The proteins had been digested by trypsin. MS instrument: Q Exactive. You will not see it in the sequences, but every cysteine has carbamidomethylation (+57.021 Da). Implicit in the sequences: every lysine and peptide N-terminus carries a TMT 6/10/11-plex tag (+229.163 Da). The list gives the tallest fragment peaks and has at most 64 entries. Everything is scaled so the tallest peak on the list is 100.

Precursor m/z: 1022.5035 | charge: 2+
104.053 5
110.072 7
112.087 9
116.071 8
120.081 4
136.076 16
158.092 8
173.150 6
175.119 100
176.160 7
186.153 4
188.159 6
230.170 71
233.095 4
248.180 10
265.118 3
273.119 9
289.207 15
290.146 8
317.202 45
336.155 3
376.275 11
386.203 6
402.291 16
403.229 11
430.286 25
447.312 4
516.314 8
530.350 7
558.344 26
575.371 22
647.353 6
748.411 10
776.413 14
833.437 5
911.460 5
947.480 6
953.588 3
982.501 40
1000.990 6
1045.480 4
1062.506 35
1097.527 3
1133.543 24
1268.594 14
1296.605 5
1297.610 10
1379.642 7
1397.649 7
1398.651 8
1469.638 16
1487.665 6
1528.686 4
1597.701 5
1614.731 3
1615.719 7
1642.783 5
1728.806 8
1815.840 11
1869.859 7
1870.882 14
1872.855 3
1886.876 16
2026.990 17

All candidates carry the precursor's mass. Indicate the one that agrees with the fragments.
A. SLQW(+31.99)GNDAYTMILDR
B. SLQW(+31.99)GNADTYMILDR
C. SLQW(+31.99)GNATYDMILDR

A. Counting the matched b and y ions gives 21 for A, 19 for B and 17 for C.

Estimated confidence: 0.90
Labelled peaks: 104.05 M immonium, 112.09 R-NH3 immonium, 136.08 Y immonium, 158.09 y1-NH3, 175.12 y1, 230.17 intact tag, 233.10 int. TM, 265.12 int. YT, 273.12 y2-NH3, 289.21 a1, 290.15 y2, 317.20 b1, 336.16 int. AYT, 386.20 y3-NH3, 402.29 a2, 403.23 y3, 430.29 b2, 516.31 y4, 530.35 a3, 558.34 b3, 647.35 y5, 776.41 b4, 833.44 b5, 911.46 y7, 947.48 b6, 982.50 y8, 1045.48 b7-NH3, 1062.51 b7, 1097.53 y9, 1133.54 b8, 1268.59 y11, 1296.61 b9, 1379.64 b10-H2O, 1397.65 b10, 1398.65 b10 13C, 1469.64 y12-NH3, 1528.69 b11, 1597.70 y13-NH3, 1614.73 y13